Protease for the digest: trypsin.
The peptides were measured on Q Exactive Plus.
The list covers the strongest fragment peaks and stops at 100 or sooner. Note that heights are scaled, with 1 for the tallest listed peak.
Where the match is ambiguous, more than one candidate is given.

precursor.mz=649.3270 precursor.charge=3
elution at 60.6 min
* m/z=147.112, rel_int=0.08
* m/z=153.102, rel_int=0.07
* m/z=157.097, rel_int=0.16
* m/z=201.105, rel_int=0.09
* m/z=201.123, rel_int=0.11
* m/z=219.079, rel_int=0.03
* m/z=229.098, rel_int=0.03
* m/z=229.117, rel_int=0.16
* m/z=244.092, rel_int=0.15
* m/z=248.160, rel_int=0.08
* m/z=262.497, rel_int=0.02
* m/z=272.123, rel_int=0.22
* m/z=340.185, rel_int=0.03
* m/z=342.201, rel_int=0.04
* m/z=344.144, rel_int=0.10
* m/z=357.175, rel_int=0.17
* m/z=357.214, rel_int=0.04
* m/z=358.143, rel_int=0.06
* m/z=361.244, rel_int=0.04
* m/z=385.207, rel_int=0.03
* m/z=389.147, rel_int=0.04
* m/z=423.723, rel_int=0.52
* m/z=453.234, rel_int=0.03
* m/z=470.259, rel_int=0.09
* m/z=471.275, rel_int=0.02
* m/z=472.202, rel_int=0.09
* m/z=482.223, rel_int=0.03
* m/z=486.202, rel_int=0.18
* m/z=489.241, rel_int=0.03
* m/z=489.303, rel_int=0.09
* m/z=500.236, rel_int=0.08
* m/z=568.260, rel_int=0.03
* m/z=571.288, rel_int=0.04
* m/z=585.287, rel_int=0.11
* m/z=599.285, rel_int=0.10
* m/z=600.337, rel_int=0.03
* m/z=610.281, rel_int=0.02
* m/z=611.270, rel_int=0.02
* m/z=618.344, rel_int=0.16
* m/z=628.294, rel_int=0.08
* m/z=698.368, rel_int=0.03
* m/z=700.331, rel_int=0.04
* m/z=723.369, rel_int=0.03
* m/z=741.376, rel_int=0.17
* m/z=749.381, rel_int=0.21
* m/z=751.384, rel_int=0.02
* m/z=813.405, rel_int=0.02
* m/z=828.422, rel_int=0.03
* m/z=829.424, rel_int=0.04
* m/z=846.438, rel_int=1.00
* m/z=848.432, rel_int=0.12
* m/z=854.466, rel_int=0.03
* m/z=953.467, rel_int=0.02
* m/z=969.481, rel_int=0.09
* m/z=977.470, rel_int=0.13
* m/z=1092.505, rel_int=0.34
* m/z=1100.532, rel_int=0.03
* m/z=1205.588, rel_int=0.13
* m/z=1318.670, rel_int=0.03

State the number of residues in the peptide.
Residues: 17.

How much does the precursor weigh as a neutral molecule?
With 1.00728 as the proton mass, (m/z − 1.00728) × 3 = 1944.959 Da.

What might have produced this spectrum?
GVDLDQLLDMPMEQLTK, confident

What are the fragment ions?
m/z 846.438: y7
m/z 423.723: y7 2+
m/z 1092.505: y9
m/z 272.123: b3
m/z 749.381: y6
m/z 486.202: int. PMEQ
m/z 741.376: b7
m/z 357.175: int. LDQ
m/z 229.117: int. DL
m/z 618.344: y5
m/z 157.097: b2
m/z 244.092: int. DQ
m/z 977.470: y8
m/z 1205.588: y10
m/z 201.123: int. DL-CO
m/z 344.144: int. DLD
m/z 599.285: int. PMEQL
m/z 201.105: int. MP-CO
m/z 470.259: int. LDQL
m/z 969.481: b9
m/z 472.202: int. DLDQ
m/z 489.303: y4
m/z 500.236: b5
m/z 628.294: b6
m/z 248.160: y2
m/z 147.112: y1
m/z 358.143: int. PME
m/z 361.244: y3
m/z 389.147: int. MEQ
m/z 342.201: int. LLD
m/z 700.331: int. PMEQLT
m/z 357.214: a4
m/z 854.466: b8
m/z 482.223: b5-H2O
m/z 1318.670: y11
m/z 489.241: y8 2+
m/z 229.098: int. MP
m/z 723.369: b7-H2O
m/z 600.337: y5-H2O
m/z 828.422: y7-H2O
m/z 1100.532: b10
m/z 385.207: b4
m/z 611.270: b6-NH3
m/z 610.281: b6-H2O

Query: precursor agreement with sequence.
Expected m/z 649.3252; deviation +2.8 ppm.

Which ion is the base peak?
The m/z 846.438 peak is y7, meaning the last 7 residues (PMEQLTK), charge 1+.

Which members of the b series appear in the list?
b2, b3, b4, b5, b6, b7, b8, b9 and b10.